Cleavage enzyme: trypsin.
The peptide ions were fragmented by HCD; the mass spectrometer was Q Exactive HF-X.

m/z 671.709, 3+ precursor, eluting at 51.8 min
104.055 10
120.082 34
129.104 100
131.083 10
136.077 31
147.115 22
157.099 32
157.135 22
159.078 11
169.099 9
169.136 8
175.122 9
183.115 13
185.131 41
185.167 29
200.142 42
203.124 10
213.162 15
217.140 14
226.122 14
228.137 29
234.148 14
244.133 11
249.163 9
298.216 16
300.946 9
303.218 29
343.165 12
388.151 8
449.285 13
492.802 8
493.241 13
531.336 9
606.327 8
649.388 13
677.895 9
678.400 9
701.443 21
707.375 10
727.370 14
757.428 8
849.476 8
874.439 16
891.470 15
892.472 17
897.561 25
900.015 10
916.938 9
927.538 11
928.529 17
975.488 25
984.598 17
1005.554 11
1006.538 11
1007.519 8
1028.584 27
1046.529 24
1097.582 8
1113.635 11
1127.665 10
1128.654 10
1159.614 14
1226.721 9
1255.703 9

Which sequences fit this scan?
1. NLNNM(+15.99)LALESPVAVIDKR | 99%

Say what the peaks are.
| m/z | ion |
|---|---|
| 175.122 | y1 |
| 303.218 | y2 |
| 531.336 | y4 |
| 701.443 | y6 |
| 897.561 | y8 |
| 449.285 | y8 2+ |
| 984.598 | y9 |
| 492.802 | y9 2+ |
| 1113.635 | y10 |
| 1226.721 | y11 |
| 649.388 | y12 2+ |
| 228.137 | b2 |
| 200.142 | a2 |
| 104.055 | Imm-M |
Apparently also in the isolation window: IALATFSTYTQK, charge 2, m/z 672.37; its peaks: y1 147.115, b2 185.131, b3 298.216, y6 727.370, y7 874.439, y8 975.488, y9 1046.529, y10 1159.614